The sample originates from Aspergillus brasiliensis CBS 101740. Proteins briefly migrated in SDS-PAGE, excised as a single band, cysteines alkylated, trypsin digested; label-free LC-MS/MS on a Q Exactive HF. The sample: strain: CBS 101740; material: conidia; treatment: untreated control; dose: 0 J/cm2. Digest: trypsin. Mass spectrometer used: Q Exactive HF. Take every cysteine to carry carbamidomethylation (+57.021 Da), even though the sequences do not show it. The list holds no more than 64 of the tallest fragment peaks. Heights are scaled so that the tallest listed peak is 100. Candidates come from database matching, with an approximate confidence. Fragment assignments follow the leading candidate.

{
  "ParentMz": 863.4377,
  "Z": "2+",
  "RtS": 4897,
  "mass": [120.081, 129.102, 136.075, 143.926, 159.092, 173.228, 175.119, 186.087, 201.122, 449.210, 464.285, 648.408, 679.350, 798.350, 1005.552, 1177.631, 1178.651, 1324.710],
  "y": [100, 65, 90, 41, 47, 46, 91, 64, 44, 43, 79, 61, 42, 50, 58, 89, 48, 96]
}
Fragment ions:
464.285 → y4
648.408 → y6 +AL
1005.552 → y9 +EEV
1177.631 → y11 +TA
1324.710 → y12 +F
186.087 → b2 +GQ
129.102 → y1-H2O
120.081 → imm. F
Ranked matches:
  GQSEFTAEEVALGFLK (90%)
Modified residues: none; Formula: C78H120N18O26; Precursor mass error: -0.7 ppm; Bond coverage: 6 of 15; Protein's organism: Aspergillus brasiliensis